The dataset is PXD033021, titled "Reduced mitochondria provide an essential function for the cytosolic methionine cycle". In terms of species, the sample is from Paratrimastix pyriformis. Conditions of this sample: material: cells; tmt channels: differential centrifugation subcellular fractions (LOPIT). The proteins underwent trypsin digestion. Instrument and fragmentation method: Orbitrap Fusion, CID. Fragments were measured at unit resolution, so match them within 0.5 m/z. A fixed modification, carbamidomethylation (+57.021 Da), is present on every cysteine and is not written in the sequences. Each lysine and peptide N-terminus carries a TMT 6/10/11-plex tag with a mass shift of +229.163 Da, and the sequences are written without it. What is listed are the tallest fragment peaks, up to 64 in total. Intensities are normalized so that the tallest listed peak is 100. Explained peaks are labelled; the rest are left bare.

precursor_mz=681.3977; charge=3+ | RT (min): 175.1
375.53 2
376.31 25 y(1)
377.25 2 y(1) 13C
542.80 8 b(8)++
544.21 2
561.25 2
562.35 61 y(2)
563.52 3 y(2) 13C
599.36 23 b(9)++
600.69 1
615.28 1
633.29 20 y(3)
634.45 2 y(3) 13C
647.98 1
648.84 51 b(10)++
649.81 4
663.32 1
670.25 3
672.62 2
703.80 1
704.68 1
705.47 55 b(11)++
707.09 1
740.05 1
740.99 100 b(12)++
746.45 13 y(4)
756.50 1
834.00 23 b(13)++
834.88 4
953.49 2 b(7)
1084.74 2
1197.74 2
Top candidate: VDPTDPVMLVLAWK - 99%
Mods: only the fixed ones
Molecular formula: C90[13C]8H158N18[15N]2O24S
Calculated mass: 2041.1688 Da
Share of listed intensity explained: 92%
Bond coverage: 7 of 13
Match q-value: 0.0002
Protein match: Defective in cullin neddylation protein (PAPYR_8593, A0ABQ8UFR0)
Protein's organism: Paratrimastix pyriformis
Precursor neutral mass: 2041.171 Da
Order taken from the database: V1-V7